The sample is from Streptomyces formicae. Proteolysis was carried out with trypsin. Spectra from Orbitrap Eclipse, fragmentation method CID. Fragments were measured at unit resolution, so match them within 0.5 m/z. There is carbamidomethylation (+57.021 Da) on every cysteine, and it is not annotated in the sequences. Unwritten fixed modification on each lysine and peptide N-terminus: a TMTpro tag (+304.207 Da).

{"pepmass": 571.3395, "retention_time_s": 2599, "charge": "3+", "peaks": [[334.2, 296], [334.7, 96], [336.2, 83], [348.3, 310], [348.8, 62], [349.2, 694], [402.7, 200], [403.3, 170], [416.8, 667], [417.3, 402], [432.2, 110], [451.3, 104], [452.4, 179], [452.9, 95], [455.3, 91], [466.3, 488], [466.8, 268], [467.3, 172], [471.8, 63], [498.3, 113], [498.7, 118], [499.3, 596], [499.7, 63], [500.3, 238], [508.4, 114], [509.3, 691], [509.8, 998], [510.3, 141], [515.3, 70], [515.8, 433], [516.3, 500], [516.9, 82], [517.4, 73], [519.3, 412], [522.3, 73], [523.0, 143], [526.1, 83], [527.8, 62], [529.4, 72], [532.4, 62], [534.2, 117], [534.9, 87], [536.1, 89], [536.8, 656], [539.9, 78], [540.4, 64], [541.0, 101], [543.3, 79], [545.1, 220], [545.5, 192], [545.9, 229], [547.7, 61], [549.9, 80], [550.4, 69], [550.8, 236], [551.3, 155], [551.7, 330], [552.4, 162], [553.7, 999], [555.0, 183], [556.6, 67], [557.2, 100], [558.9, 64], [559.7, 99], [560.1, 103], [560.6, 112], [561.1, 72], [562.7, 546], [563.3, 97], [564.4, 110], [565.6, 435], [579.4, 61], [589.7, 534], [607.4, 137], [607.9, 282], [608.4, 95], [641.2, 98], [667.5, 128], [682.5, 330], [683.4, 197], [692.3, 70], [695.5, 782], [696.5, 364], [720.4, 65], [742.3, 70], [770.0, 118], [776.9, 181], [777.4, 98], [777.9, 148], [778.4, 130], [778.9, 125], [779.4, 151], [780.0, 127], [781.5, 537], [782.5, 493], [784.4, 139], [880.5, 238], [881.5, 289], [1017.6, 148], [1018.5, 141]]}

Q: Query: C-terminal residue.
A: Arginine [R].

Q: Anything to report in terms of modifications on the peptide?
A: The answer is no.

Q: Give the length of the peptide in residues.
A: Peptide length = 13 residues.

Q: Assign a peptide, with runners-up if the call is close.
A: GHPVHVVLHTGVR [99%]

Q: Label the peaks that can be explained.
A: 695.5 is b(4), 509.3 is y(9)^2+, 416.8 is b(5)^2+, 499.3 is b(2), 781.5 is y(7), 516.3 is b(7)^2+, 466.3 is b(6)^2+, 565.6 is p-H2O^3+, 696.5 is b(4) iso1, 682.5 is y(6), 348.3 is b(4)^2+, 880.5 is y(8), 1017.6 is y(9), 607.4 is y(11)^2+, 432.2 is y(4), 641.2 is b(9)^2+, 558.9 is y(10)^2+

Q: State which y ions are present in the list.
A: y4, y6, y7, y8, y9, y10 and y11.

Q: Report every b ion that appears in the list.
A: b2, b4, b5, b6, b7 and b9.